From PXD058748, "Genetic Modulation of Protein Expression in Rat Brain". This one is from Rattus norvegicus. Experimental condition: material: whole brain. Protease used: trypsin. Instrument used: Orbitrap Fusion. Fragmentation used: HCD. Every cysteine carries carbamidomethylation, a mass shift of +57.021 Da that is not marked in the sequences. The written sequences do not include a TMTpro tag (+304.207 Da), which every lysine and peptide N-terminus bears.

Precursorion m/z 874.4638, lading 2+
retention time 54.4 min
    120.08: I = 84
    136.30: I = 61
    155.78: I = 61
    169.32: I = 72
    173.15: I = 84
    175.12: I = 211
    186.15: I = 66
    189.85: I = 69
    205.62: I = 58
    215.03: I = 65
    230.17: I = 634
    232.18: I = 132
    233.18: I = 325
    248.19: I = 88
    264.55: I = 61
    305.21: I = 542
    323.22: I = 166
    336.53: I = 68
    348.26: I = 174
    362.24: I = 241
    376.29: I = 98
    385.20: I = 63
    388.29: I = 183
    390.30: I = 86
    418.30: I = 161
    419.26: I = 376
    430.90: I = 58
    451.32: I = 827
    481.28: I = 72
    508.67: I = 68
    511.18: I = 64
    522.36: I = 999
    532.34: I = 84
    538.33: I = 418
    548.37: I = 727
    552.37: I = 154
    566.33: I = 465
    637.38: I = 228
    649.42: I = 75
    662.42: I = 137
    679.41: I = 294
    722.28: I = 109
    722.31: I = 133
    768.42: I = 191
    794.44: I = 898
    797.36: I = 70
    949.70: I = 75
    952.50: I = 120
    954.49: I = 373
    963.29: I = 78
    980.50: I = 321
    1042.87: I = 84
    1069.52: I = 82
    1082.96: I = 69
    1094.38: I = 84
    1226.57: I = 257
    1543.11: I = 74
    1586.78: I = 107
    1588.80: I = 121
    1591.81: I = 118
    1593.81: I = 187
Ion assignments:
mz,ion
120.08,immonium F
305.21,whole tag
362.24,b1+
419.26,b2+
451.32,y1+
522.36,y2+
538.33,a3+
566.33,b3+
637.38,y3+
679.41,b4+
768.42,y4+
794.44,b5+
952.50,a7+
954.49,y6+
980.50,b7+
1069.52,y7+
1226.57,b9+
Leading candidate: GGFLDGEMDAK (confidence 99%)
Modifications: only the fixed ones
Formula: C64[13C]14H124N14[15N]4O24S
Monoisotopic mass: 1746.9108 Da
Explained intensity: 54%
Bonds covered: 9 of 10
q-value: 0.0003
Protein match: CREB-regulated transcription coactivator 2 (Crtc2, Q3LRZ1)
Position in protein: 202-212
Neutral mass: 1746.913 Da
Residues whose order the peaks leave open: G6-E7